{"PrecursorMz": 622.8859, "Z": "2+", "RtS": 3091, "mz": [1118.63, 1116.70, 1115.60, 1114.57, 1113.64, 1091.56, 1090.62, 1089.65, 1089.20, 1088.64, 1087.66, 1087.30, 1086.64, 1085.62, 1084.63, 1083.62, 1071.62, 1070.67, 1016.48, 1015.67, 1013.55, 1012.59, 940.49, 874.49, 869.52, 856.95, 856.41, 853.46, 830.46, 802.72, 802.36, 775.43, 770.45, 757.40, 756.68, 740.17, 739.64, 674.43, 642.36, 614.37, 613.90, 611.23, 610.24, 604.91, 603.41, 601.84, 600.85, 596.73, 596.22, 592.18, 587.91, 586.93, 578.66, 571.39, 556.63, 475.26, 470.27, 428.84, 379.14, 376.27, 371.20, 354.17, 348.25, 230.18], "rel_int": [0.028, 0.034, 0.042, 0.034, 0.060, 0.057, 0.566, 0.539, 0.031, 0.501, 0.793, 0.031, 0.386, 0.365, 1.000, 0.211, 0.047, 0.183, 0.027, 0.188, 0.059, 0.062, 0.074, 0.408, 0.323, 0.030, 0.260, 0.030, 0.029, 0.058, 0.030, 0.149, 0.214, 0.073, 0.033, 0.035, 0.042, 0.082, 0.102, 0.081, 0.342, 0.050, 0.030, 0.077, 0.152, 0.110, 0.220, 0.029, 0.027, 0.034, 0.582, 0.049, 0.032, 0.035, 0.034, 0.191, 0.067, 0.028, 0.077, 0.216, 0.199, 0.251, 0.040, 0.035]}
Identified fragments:
- 371.20: y3
- 470.27: y4
- 571.39: y5
- 642.36: y6
- 770.45: y7
- 869.52: y8
- 376.27: b1
- 475.26: b2
- 603.41: b3
- 674.43: b4
- 775.43: b5
- 874.49: b6
- 1070.67: b8
- 354.17: y3-NH3
- 757.40: b5-H2O
- 856.41: b6-H2O
- 348.25: a1
- 613.90: prec-H2O^2+
- 1071.62: b8 13C
Candidates, best first:
  [+304.2071]-AVQATVPVR, 99%
Modifications: a TMTpro tag on the N-terminus
Monoisotopic mass: 1243.7573 Da
Share of listed intensity explained: 33%
Backbone bonds with an ion: 7 of 8
Measured neutral mass: 1243.757 Da

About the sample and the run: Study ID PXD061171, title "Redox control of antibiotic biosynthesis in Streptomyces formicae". Organism(s): Streptomyces formicae. The sample: material: whole-cell biomass; medium: SFM agar; time: 5 days growth. Cleavage enzyme: trypsin. Measured on Orbitrap Eclipse (CID). Fragment masses are of low resolution, good to about 0.5 m/z.